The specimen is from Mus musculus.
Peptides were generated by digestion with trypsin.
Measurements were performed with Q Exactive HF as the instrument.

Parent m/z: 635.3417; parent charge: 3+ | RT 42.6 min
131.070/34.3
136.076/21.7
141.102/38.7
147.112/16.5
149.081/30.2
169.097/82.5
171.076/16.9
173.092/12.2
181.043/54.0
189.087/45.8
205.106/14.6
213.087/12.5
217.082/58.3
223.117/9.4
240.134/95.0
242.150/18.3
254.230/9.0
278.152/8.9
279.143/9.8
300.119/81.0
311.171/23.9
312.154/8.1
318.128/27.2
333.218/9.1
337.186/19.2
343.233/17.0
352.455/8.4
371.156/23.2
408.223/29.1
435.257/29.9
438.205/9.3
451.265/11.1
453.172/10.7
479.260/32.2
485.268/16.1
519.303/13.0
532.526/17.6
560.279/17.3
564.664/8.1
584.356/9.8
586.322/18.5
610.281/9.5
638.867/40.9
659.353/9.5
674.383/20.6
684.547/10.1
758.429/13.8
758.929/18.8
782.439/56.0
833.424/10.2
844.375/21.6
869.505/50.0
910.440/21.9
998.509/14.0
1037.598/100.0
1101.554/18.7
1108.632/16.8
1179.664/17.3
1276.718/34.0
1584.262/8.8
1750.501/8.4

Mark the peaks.
y1 +K (147.11) | y3 +PV (343.23) | y8 (869.51) | y8^2+ (435.26) | y10 +PA (1037.60) | y10^2+ (519.30) | y11 +A (1108.63) | y12 +A (1179.66) | y13 +P (1276.72) | y13^2+ (638.87) | y14^2+ +A (674.38) | y16^2+ +PA (758.43) | b2 +SE (217.08) | b3 +T (318.13) | b3-18 (300.12) | b4-18 (371.16) | b7-18 (610.28) | a2 (189.09) | AP-28 internal (141.10) | AP internal (169.10) | TA internal (173.09) | APA internal (240.13) | APAA internal (311.17) | PAAP internal (337.19) | PAAPA internal (408.22) | PAAPAA internal (479.26) | y16^2+ isotope (758.93)

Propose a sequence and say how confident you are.
SETAPAAPAAPAPAEKTPVK
Confidence: 99%

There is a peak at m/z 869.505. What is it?
m/z 869.505 is assigned as y8, that is, the last 8 residues (PAEKTPVK), charge 1+.

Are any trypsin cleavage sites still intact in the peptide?
No cut occurred after K16, so the count is 1.

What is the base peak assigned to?
You are looking at y10 at m/z 1037.598, which corresponds to the last 10 residues (PAPAEKTPVK), charge 1+.